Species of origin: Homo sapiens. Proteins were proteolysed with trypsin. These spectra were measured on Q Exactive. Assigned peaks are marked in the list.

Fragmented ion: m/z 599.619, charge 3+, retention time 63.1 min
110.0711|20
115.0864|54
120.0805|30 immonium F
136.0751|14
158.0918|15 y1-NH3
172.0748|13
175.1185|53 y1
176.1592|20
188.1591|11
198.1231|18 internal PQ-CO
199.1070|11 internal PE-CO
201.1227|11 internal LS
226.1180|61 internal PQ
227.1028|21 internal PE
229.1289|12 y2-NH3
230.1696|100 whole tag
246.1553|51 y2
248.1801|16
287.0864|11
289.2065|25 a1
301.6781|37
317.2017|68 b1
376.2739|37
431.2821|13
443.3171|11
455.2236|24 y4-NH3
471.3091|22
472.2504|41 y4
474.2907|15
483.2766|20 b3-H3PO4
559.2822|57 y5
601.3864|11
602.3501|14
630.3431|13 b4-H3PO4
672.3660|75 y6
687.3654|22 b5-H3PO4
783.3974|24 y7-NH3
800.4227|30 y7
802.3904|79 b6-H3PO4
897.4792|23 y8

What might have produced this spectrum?
(+229.16)-SPS(+79.97)FGDPQLSPEAR
Est. probability: 95%